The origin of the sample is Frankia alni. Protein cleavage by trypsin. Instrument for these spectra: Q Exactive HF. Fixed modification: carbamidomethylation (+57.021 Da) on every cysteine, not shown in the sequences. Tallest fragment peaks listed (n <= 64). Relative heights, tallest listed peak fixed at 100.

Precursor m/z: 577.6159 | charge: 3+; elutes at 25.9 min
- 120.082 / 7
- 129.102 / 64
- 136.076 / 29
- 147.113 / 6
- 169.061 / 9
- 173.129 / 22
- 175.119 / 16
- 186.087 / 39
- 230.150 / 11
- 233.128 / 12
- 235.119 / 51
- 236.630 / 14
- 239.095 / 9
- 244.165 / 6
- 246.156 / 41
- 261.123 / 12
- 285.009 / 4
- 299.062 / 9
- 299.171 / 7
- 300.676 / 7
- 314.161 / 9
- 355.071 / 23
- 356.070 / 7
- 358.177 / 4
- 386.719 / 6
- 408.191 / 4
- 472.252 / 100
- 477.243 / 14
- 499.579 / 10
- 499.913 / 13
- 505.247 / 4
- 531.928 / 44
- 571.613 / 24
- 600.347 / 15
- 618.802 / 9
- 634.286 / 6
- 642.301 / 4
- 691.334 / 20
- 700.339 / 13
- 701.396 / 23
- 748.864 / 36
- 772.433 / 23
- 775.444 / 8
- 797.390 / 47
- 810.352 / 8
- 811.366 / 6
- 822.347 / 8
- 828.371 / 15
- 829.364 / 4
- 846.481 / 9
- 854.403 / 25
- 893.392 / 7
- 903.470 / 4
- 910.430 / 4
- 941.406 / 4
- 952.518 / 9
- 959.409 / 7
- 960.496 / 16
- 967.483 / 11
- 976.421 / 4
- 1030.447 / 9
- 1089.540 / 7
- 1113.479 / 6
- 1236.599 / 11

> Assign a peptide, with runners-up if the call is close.
HPPYFEGMATKPEAR (0.99)

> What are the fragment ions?
472.252 (y4), 235.119 (b2), 797.390 (y14²⁺), 531.928 (y14³⁺), 246.156 (y2), 748.864 (y13²⁺), 136.076 (Imm-Y), 571.613 (parent-H2O³⁺), 772.433 (y7), 701.396 (y6), 691.334 (y12-H2O²⁺), 960.496 (y9), 175.119 (y1), 828.371 (b7), 600.347 (y5), 236.630 (y4²⁺), 700.339 (y12²⁺), 499.913 (y13³⁺ iso1), 233.128 (internal PY-CO), 261.123 (internal PY), 1236.599 (y11), 230.150 (internal TK), 499.579 (y13³⁺), 314.161 (b3-H2O), 618.802 (y11²⁺), 1030.447 (b9), 810.352 (b7-H2O), 959.409 (b8), 1089.540 (y10), 120.082 (Imm-F), 300.676 (y5²⁺), 386.719 (y7²⁺), 634.286 (internal PPYFE), 1113.479 (b10-H2O), 903.470 (y8), 642.301 (b5), 408.191 (internal PYF), 505.247 (internal PPYF), 358.177 (internal PPY), 941.406 (b8-H2O)
Likely also present: GQIYDVSQSR (2+, m/z 576.79): 186.087 (b2), 299.171 (b3), 477.243 (y4), 854.403 (y7), 967.483 (y8)